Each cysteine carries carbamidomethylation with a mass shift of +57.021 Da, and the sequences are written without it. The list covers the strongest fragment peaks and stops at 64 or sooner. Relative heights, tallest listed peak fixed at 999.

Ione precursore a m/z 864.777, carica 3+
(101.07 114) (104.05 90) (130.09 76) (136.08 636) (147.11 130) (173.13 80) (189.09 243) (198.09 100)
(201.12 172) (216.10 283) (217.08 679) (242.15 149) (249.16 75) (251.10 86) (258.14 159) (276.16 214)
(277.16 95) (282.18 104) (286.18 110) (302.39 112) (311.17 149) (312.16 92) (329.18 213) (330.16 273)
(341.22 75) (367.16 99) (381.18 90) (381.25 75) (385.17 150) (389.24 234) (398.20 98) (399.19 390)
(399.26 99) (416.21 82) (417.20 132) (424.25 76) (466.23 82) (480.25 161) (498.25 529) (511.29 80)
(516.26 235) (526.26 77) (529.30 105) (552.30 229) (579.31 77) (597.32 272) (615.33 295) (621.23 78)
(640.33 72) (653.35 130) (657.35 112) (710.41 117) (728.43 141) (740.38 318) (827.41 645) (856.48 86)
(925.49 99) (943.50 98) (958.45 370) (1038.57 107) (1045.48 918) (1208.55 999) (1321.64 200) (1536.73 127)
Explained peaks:
1208.55: y10+
1045.48: y9+
217.08: b2+
827.41: y7+
136.08: immonium Y
498.25: b5-H2O+
399.19: b4-H2O+
958.45: y8+
740.38: y6+
615.33: b6+
216.10: internal-QS
330.16: b3+
597.32: b6-H2O+
189.09: a2+
516.26: b5+
389.24: y3+
552.30: y4+
276.16: y2+
329.18: internal-IQS
1321.64: y11+
201.12: internal-LS
258.14: y2-H2O+
242.15: internal-IQ
311.17: internal-IQS-H2O
728.43: b7+
417.20: b4+
147.11: y1+
653.35: y5+
1536.73: y13+
710.41: b7-H2O+
101.07: immonium Q
286.18: internal-SVV
1038.57: b10-H2O+
198.09: internal-QS-H2O
925.49: b9-H2O+
399.26: internal-LSVV
943.50: b9+
277.16: internal-IY
312.16: b3-H2O+
104.05: immonium M
251.10: internal-YS
856.48: b8+
416.21: internal-QSLS
173.13: internal-LS-CO
130.09: y1-NH3+
249.16: internal-IY-CO
341.22: internal-VIQ
First choice: SELSVVIQSLSQIYSMSSTYIEK
Confidence: very strong
Other candidates: none in contention
Molecular formula: C114H186N26O40S
Monoisotopic mass: 2591.3040 Da
Cleavages seen: 20 of 22
Protein: Dystonin (Dst, Q91ZU6)
Taxon: Mus musculus
Neutral mass: 2591.309 Da
Order not shown by the fragments: S1-E2, S11-Q12

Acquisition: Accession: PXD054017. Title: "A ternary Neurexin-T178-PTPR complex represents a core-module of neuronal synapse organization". Species in the dataset: Mus musculus and Rattus norvegicus. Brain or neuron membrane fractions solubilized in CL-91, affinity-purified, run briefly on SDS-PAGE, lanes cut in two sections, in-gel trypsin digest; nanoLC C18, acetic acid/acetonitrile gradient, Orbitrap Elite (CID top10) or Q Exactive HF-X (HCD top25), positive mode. Conditions of this sample: material: brain membrane fraction; treatment: none (input membranes); method: Q Exactive HF-X, HCD top25. Digested with trypsin. Fragment ions were generated by HCD.